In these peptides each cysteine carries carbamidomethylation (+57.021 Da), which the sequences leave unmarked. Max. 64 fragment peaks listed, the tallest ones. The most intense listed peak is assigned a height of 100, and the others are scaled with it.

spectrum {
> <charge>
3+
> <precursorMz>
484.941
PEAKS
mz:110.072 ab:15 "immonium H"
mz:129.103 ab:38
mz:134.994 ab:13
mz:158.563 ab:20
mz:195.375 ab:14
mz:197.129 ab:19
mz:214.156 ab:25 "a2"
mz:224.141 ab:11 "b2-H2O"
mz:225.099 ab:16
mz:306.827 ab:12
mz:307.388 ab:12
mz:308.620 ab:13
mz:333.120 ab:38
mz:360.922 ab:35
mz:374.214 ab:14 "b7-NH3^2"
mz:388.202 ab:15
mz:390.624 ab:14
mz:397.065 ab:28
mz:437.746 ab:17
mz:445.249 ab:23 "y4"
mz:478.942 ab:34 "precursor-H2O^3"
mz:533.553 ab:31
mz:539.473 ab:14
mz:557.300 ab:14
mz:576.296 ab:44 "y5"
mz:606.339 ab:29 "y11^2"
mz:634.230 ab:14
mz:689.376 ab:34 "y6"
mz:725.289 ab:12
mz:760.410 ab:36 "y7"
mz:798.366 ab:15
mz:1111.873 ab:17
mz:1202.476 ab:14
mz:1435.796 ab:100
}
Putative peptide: QLVSHKAIMVNGR [0.90]
Intensity explained: 33%; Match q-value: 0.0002; Protein: Small ribosomal subunit protein uS4 (rpsD, P0A7W0); Neutral mass: 1451.801 Da

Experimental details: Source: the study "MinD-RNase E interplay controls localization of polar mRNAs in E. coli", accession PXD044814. The sample comes from Escherichia coli. Recorded for this sample: strain: chi1488 (minicell-producing); material: minicells (cell poles); extract: anti-GFP pull-down of MS2-GFP-bound RNA, on-bead tryptic digest. The peptides come from proteins digested with trypsin. The instrument was Q Exactive Plus. The software merged each recognised isotope cluster into one peak at charge 1.